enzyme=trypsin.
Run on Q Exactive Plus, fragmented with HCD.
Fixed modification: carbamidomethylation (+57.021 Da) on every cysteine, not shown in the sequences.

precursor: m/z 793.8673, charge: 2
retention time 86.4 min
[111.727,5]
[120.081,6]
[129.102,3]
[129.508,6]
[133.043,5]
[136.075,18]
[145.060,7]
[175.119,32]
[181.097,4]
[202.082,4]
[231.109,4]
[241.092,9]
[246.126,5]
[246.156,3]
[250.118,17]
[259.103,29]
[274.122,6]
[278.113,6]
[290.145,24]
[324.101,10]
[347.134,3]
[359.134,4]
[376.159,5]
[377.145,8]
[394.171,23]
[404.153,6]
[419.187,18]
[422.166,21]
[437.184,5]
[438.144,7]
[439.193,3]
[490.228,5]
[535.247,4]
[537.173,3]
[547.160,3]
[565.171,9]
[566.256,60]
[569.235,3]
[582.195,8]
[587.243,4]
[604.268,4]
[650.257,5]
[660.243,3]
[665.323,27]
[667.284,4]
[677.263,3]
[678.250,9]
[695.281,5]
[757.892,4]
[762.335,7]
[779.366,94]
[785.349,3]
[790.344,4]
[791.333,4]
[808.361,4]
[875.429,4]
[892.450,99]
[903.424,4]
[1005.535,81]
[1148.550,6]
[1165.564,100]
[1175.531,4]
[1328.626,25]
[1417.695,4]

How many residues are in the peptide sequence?
13 residues long.

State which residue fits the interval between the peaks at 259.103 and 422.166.
They sit 163.063 apart, and that matches tyrosine (Y) (residue mass 163.063).

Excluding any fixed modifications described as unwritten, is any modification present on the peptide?
No, none to report.

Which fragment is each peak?
y1 +R 175.12 | y2 +D 290.15 | y3 +E 419.19 | y4 +F 566.26 | y5 +V 665.32 | y6 +N 779.37 | y7 +L 892.45 | y8 +L 1005.54 | y9 +C 1165.56 | y10 +Y 1328.63 | b2 +GS 145.06 | b3 +N 259.10 | b4 +Y 422.17 | b5 +C 582.20 | b6 +L 695.28 | b7 +L 808.36 | y6-NH3 762.34 | y7-NH3 875.43 | b3-H2O 241.09 | b4-H2O 404.15 | b5-NH3 565.17 | b6-H2O 677.26 | b6-NH3 678.25 | b7-NH3 791.33 | a3 231.11 | a4 394.17 | a6 667.28 | precursor-NH3++ 785.35 | SN internal 202.08 | CL-CO internal 246.13 | NY-CO internal 250.12 | CL internal 274.12 | NY internal 278.11 | YC internal 324.10 | YCL internal 437.18 | NYC internal 438.14 | NVFE internal 490.23 | imm(F) 120.08 | imm(C(cam)) 133.04 | imm(Y) 136.08

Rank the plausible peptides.
GSNYCLLNVFEDR
Reliability: 0.99

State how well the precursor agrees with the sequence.
We calculate m/z 793.8670, so the error is +0.3 ppm.